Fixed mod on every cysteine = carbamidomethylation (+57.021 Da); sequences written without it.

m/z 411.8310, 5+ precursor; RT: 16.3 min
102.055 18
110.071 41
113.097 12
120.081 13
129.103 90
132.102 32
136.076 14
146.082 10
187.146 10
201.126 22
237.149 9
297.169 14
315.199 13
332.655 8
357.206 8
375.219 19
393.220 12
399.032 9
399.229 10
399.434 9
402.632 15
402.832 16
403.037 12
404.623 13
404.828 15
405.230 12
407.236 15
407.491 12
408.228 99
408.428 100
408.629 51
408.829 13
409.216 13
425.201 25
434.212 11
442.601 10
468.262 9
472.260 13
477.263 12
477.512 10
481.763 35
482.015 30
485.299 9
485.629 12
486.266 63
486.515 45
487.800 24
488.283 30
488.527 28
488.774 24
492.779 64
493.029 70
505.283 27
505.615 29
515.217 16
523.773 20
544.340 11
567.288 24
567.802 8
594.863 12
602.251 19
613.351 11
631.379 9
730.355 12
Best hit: SGREGDKHTLSKKELKEL
Match confidence: good
Chemical formula: C87H151N27O30; Calculated mass: 2054.1120 Da; Intensity explained: 34%; Bond coverage: 7 of 17; Protein match: Protein S100-A6 (S100A6, P06703); Protein positions: 20-37; Observed mass: 2054.119 Da; Residues the ladder does not order: S1-D6, S11-K13, E14-E17
Annotated peaks:
y1: 132.10
y5: 631.38
y8^2+: 487.80
y9^2+: 544.34
y10^2+: 594.86
y11^3+: 442.60
y12^3+: 485.30
b6: 602.25
b7: 730.36
b8^2+: 434.21
y5-H2O: 613.35
b8-H2O^2+: 425.20
prec-H2O^5+: 408.23
prec-NH3^5+: 408.43
immonium E: 102.06
immonium H: 110.07
prec-NH3^5+ M+1: 408.63
prec-NH3^5+ M+2: 408.83

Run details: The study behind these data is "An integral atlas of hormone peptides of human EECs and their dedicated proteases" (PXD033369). Organism of origin: Homo sapiens. Experimental condition: genotype: wild type. The peptides were analyzed without enzymatic digestion. The spectra were recorded on Orbitrap Exploris 480.